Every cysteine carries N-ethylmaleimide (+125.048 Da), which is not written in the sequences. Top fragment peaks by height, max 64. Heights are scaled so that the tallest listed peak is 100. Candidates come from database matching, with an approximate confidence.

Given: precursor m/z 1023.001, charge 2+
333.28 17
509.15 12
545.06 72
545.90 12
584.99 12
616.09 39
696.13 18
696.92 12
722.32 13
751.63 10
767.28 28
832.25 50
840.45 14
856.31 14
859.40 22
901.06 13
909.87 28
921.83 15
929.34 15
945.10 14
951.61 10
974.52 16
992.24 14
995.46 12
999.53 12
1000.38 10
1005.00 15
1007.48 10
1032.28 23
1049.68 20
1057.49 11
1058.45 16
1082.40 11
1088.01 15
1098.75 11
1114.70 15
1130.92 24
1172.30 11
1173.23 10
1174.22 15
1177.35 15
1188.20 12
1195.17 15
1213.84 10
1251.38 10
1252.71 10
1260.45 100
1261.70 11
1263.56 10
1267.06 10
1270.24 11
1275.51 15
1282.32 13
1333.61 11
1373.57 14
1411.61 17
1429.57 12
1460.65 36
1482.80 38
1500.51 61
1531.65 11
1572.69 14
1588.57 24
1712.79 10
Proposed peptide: ILTEGASICSISEAPDWK
Confidence: very strong
Theoretical neutral mass: 2043.9823 Da
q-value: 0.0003
Precursor neutral mass: 2043.987 Da
Residues the ladder does not order: S12-E13, P15-D16, W17-K18
Fragment assignments: {"y2": 333.28, "y4": 545.06, "y4 iso1": 545.90, "b6": 584.99, "y5": 616.09, "b8-H2O": 767.28, "y7": 832.25, "y15++": 859.40, "y16++": 909.87, "y8": 945.10, "b9-H2O": 995.46, "y9": 1032.28, "b10-H2O": 1082.40, "y10": 1260.45, "y11": 1373.57, "b13-H2O": 1411.61, "b13": 1429.57, "y12": 1460.65, "b14": 1500.51, "y13": 1531.65, "y14": 1588.57, "b16": 1712.79}

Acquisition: The digest was prepared with trypsin. The instrument was Orbitrap Fusion Lumos, and the fragmentation method was CID. MS2 resolution: low (0.5 m/z tolerance).